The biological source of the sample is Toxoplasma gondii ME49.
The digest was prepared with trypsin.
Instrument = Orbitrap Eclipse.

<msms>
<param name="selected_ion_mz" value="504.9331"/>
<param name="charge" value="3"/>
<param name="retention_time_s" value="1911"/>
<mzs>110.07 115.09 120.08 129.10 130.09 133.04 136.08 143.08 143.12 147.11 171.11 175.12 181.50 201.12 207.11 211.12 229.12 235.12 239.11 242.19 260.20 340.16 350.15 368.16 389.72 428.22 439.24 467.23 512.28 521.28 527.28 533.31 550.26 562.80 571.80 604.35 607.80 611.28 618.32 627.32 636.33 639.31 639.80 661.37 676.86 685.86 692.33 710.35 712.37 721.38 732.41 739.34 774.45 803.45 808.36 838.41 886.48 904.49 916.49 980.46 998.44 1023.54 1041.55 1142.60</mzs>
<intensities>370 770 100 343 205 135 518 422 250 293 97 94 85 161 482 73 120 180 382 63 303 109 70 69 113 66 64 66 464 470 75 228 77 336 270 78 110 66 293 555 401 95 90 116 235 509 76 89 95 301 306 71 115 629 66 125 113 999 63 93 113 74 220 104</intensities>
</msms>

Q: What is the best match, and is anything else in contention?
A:
  AAVETHTAAQC[Carbamidomethyl]ILK [0.99]

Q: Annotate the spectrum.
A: 904.49 [y8], 115.09 [a2], 803.45 [y7], 627.32 [y11-H2O²⁺], 685.86 [y12²⁺], 521.28 [y9²⁺], 512.28 [y9-H2O²⁺], 143.08 [b2], 636.33 [y11²⁺], 239.11 [int(TH)], 110.07 [immonium H], 129.10 [y1-H2O], 562.80 [y10-H2O²⁺], 732.41 [y6], 260.20 [y2], 721.38 [y13²⁺], 147.11 [y1], 571.80 [y10²⁺], 143.12 [int(AV-CO)], 676.86 [y12-H2O²⁺], 533.31 [y4], 1041.55 [y9], 130.09 [y1-NH3], 201.12 [int(VE-CO)], 133.04 [immonium C(cam)], 229.12 [int(VE)], 661.37 [y5], 886.48 [y8-H2O], 340.16 [int(THT)], 1142.60 [y10], 171.11 [int(AV)], 712.37 [y13-H2O²⁺], 710.35 [b7], 692.33 [b7-H2O], 1023.54 [y9-H2O], 211.12 [int(TH-CO)], 350.15 [int(ETH-H2O)], 368.16 [int(ETH)], 467.23 [int(VETH)], 242.19 [y2-H2O]

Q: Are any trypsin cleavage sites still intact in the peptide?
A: Missed cleavages: none.

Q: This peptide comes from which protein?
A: Eukaryotic translation initiation factor 3 subunit E (TGME49_273520, A0A125YQR2), residues 245 to 258.

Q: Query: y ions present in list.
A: y1, y2, y4, y5, y6, y7, y8, y9, y10, y11, y12 and y13.